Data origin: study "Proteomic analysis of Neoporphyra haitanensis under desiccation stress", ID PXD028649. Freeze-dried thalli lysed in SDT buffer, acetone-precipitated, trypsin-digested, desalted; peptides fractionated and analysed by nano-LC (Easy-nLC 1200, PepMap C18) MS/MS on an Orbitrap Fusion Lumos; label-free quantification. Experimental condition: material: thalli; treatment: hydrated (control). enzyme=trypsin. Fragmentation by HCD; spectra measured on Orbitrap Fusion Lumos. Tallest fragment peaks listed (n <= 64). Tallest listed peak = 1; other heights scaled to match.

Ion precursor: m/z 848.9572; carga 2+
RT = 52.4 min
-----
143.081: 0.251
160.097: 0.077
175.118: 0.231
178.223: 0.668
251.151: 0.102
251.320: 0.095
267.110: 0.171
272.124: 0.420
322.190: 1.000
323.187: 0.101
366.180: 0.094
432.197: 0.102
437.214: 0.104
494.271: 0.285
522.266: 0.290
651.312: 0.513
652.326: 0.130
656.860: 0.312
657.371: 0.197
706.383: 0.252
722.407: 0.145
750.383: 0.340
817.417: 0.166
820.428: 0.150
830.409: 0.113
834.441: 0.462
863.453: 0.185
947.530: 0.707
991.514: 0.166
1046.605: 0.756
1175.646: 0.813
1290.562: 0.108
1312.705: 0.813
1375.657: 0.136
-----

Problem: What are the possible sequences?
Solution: AAEIHEVIQGLVDFR
Confidence: 0.99

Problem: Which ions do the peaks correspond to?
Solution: 143.081: b2, 175.118: y1, 251.151: int(IH), 267.110: int(HE), 272.124: b3, 322.190: y2, 437.214: y3, 494.271: a5, 522.266: b5, 651.312: b6, 656.860: y11 2+, 706.383: y6, 750.383: b7, 817.417: y7-NH3, 834.441: y7, 863.453: b8, 947.530: y8, 991.514: b9, 1046.605: y9, 1175.646: y10, 1312.705: y11

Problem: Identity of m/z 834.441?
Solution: The peak at m/z 834.441 is the ion y7, which here means the last 7 residues (QGLVDFR), charge 1+.

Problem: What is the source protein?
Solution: Uncharacterized protein (I4F81_003864, A0ACC3BTS2, Pyropia yezoensis), residues 87 to 101.

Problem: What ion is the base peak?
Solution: Ion: y2. m/z: 322.190. Corresponds to the last 2 residues (FR), charge 1+.